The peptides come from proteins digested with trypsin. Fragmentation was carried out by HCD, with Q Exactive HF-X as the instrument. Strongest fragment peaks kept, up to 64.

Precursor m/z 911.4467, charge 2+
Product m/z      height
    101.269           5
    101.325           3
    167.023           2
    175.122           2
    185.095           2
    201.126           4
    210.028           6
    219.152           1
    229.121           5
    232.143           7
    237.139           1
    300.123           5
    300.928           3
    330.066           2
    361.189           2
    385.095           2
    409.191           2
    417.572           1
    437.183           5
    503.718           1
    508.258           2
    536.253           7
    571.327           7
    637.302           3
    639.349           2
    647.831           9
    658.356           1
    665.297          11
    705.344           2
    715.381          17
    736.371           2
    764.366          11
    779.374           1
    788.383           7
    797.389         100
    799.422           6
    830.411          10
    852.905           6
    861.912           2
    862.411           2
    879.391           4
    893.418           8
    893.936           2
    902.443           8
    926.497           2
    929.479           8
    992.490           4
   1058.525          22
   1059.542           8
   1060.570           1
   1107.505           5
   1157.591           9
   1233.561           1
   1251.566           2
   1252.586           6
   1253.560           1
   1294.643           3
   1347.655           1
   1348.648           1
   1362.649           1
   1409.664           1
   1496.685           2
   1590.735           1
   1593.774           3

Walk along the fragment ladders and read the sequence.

Charge 2+ and m/z 911.4467 put the neutral mass of the precursor at 1820.879 Da.

Series: y; read from: C-terminus; start: water plus a proton (19.018):
y1 175.122: +156.104 = R
y2 232.143: +57.021 = G
y3 361.189: +129.046 = E
y5 571.327: +210.138 = a gap, perhaps L/I + P
y6 658.356: +87.029 = S
y7 715.381: +57.025 = G
y8 830.411: +115.030 = D
y9 929.479: +99.068 = V
y10 1058.525: +129.046 = E
y11 1157.591: +99.066 = V
y12 1294.643: +137.052 = H
y13 1409.664: +115.021 = D
From: last y ion; to: whole peptide (MH+); difference: 412.22 = a gap, not read here

b series (read from the N-terminus; start 1.007, a proton):
b2 229.121: +228.114 = a gap, perhaps D + L/I, or E + V
b(n) 665.297: +436.176 = a gap, not read here
b(n) 764.366: +99.069 = V
b(n) 893.418: +129.052 = E
b(n) 992.490: +99.072 = V
b(n) 1107.505: +115.015 = D
b(n) 1251.566: +144.061 = a gap, perhaps G + S
b(n) 1590.735: +339.169 = a gap, not read here
From the last b ion to the whole peptide (MH+ - H2O): 213.14 = a gap, perhaps G + R

The complement of y 1409.664 lies 184.11 from b 229.121: a gap, perhaps A + L/I

Result: <228.114><184.11>DHVEVDGS<210.138>EGR, incomplete where a mass is shown.

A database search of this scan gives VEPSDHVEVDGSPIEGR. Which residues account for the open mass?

228.114 Da is VE, whose residues add up to 228.111.
184.11 Da is PS, whose residues add up to 184.085.
210.138 Da is PI, whose residues add up to 210.137.
Peptide mass: 1820.854 Da (calculated).

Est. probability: 99%
Peak annotations: y1 (175.122) | PS internal (185.095) | a2 (201.126) | b2 (229.121) | y2 (232.143) | HV internal (237.139) | PSD internal (300.123) | y3 (361.189) | PSDH internal (437.183) | PSDHV internal (536.253) | y5 (571.327) | a6 (637.302) | y12^2+ (647.831) | y6 (658.356) | b6 (665.297) | y13^2+ (705.344) | y7 (715.381) | a7 (736.371) | b7 (764.366) | y15-H2O^2+ (788.383) | y15^2+ (797.389) | y8 (830.411) | y16-H2O^2+ (852.905) | y16^2+ (861.912) | y16^2+ M+1 (862.411) | b8 (893.418) | precursor-H2O^2+ (902.443) | y9 (929.479) | b9 (992.490) | y10 (1058.525) | b10 (1107.505) | y11 (1157.591) | b12-H2O (1233.561) | b12 (1251.566) | y12 (1294.643) | y13 (1409.664) | b15 (1590.735) | y15 (1593.774)